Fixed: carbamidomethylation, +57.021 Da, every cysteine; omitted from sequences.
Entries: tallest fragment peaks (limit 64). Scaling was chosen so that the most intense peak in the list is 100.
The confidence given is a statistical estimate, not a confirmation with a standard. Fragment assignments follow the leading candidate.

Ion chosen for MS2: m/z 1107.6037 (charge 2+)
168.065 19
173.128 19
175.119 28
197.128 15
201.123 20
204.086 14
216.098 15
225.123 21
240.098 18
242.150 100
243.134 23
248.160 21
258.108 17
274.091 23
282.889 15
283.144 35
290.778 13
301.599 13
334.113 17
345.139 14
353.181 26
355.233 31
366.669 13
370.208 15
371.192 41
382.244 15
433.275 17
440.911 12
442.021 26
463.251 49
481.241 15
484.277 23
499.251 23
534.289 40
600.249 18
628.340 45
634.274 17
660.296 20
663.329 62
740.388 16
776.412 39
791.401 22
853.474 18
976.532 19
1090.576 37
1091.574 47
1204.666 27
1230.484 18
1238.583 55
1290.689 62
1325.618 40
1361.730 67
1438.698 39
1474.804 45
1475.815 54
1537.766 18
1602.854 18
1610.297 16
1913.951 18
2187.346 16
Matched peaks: 173.128 -> int SI-CO; 201.123 -> int SI; 216.098 -> int SQ; 225.123 -> b2-NH3; 240.098 -> int EQ-H2O; 242.150 -> b2; 243.134 -> int LE; 248.160 -> y2; 258.108 -> int EQ; 353.181 -> int QLE-H2O; 355.233 -> b3; 370.208 -> int QQL; 371.192 -> int QLE; 463.251 -> y4; 484.277 -> b4; 499.251 -> int QLEQ; 534.289 -> y5; 663.329 -> y6; 740.388 -> b6; 776.412 -> y7; 853.474 -> b7; 976.532 -> y9; 1090.576 -> y10; 1091.574 -> y10 M+1; 1290.689 -> y12; 1361.730 -> y13; 1474.804 -> y14; 1475.815 -> y14 M+1; 1602.854 -> y15
Interpretation: IQLEQQLASINSLLEASQTK
ID confidence: near certain
Other candidates: none found
Modifications: none
Monoisotopic mass: 2213.1903 Da
Precursor mass error: +1.1 ppm
Matched intensity: 59%
Bond coverage: 14 of 19
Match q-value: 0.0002
Protein match: Ribosome binding protein 1a (RRBP1, A0A671YV38)
Position in protein: 609-628
Neutral mass: 2213.193 Da
Residues the ladder does not order: I1-Q2, S9-I10, S12-L13, S17-Q18, T19-K20

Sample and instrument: The sample was taken from Sparus aurata. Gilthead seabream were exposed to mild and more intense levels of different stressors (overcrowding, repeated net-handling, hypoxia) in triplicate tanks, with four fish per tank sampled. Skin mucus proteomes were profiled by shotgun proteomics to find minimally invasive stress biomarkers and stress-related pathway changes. Proteins were proteolysed with trypsin. Tandem mass spectra were obtained on Q Exactive.